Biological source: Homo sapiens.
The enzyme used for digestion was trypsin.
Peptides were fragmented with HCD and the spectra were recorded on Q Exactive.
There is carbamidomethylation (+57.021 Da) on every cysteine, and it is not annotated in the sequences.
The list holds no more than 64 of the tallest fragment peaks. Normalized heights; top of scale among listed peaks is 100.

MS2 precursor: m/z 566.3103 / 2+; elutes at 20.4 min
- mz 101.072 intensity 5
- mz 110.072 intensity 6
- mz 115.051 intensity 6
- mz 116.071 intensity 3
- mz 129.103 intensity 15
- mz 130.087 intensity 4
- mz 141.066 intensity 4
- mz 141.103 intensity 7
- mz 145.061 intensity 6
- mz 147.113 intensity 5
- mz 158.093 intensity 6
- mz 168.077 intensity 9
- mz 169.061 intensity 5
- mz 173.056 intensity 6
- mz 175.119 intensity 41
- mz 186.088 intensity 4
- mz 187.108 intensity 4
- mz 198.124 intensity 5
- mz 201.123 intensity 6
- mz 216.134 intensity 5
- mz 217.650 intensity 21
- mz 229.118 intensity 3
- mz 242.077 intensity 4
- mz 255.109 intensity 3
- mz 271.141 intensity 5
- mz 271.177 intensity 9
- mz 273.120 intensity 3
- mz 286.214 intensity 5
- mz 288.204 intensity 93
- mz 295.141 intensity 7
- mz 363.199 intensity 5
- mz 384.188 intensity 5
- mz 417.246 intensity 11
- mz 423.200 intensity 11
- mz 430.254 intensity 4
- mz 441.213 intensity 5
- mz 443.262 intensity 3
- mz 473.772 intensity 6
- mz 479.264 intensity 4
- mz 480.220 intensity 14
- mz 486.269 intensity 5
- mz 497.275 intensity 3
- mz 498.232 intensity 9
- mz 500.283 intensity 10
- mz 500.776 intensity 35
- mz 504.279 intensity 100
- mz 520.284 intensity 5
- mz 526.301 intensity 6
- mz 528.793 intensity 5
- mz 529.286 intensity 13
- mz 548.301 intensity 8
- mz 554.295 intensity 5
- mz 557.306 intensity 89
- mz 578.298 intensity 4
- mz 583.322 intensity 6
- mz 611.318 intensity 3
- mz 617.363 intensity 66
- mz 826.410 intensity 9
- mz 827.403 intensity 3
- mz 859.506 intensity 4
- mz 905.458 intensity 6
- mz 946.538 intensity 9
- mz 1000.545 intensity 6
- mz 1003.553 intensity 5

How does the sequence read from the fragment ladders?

The neutral mass calculated from the precursor m/z 566.3103 and charge 2+ is 1130.606 Da.

y series, C-terminal residue first, counted from water plus a proton (19.018):
y1 175.119: +156.101 = R
y2 288.204: +113.085 = L/I
y3 417.246: +129.042 = E
y4 504.279: +87.033 = S
y5 617.363: +113.084 = L/I
y ion 859.506: +242.143 = possibly E + L/I, or K + N
y ion 946.538: +87.032 = S
y ion 1003.553: +57.015 = G
Beyond the last y ion, up to the whole peptide (MH+): 128.06 = Q

From a start of one proton (1.007), the b ions read from the N-terminal end:
b2 186.088: +185.081 = possibly A + N, or G + Q
b3 273.120: +87.032 = S

These steps get as far as QGS{242.143}LSELR, leaving the gaps open. I and L are not distinguished.

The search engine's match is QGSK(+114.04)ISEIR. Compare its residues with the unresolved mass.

Gap 242.143 -> K(+114.04) (242.138)
The peptide's calculated mass is 1130.604 Da.

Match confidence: secure, 99%
Interpreted peaks:
175.119 y1
288.204 y2
417.246 y3
504.279 y4
617.363 y5
859.506 y6
430.254 y6^2+
946.538 y7
473.772 y7^2+
1003.553 y8
186.088 b2
273.120 b3
271.177 y2-NH3
486.269 y4-H2O
168.077 b2-H2O
169.061 b2-NH3
255.109 b3-H2O
498.232 b4-NH3
611.318 b5-NH3
826.410 b7-H2O
101.072 a1
158.093 a2
557.306 precursor-H2O^2+
145.061 internal GS
201.123 internal IS
443.262 internal SK(+114.04)I
500.283 internal GSK(+114.04)I